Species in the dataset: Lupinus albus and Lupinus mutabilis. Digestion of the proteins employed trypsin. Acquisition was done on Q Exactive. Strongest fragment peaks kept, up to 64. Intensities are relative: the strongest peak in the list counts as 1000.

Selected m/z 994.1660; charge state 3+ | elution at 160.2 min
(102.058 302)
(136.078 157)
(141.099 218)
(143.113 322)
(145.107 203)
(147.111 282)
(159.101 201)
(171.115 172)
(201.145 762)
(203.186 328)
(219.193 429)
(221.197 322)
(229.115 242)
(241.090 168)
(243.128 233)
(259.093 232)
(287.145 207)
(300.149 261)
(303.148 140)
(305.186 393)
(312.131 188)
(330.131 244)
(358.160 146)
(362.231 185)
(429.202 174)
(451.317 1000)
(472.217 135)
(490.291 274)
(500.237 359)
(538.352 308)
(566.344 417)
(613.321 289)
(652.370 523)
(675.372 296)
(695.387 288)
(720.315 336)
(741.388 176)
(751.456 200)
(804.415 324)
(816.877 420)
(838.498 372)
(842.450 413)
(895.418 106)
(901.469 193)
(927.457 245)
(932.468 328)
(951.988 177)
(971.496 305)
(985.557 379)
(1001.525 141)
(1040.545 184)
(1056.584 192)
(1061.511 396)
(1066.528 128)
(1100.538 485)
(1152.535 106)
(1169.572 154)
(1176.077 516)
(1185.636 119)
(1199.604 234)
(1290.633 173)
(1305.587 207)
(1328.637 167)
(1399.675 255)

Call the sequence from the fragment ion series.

With m/z 994.1660 and charge 3+, the precursor has a neutral mass of 2979.476 Da.

Beginning at water plus a proton (19.018), read the y ions from the C-terminus:
y1 451.317: +432.299 = K(+304.21)
y2 566.344: +115.027 = D
y3 695.387: +129.043 = E
y4 842.450: +147.063 = F
y5 971.496: +129.046 = E
y6 1100.538: +129.042 = E
y7 1199.604: +99.066 = V
y8 1328.637: +129.033 = E
y9 1399.675: +71.038 = A
MH+ minus the last y ion: 1580.81 = residues left unassigned

b ions read from the N-terminal end; the starting point is a proton (1.007):
b2 171.115: +170.108 = maybe A + V, or G + L/I; order not shown
b4 429.202: +258.087 = maybe E + E
b5 500.237: +71.035 = A
b6 613.321: +113.084 = L/I
b7 741.388: +128.067 = Q
b8 927.457: +186.069 = W
b9 1040.545: +113.088 = L/I
b10 1169.572: +129.027 = E

Between the cleavages of b 1169.572 and y 1399.675, by the precursor mass: 412.24 = residues left unassigned

These steps get as far as [170.108][258.087]ALQWLE[412.24]AEVEEFEDK(+304.21), leaving the gaps open. I and L are not distinguished.

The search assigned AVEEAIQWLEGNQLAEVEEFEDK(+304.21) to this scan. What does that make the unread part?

The gap of 170.108 is AV, calculated 170.106.
The gap of 258.087 is EE, calculated 258.085.
The gap of 412.24 is GNQL, calculated 412.207.
The peptide's calculated mass is 2979.466 Da.

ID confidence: confident, 99%
Ion assignments: {"451.317": "y1", "566.344": "y2", "695.387": "y3", "842.450": "y4", "971.496": "y5", "1100.538": "y6", "1199.604": "y7", "1328.637": "y8", "1399.675": "y9", "171.115": "b2", "429.202": "b4", "500.237": "b5", "613.321": "b6", "741.388": "b7", "927.457": "b8", "1040.545": "b9", "1169.572": "b10", "1176.077": "y17-NH3++", "1152.535": "b10-NH3", "330.131": "EEA internal", "358.160": "VEE internal"}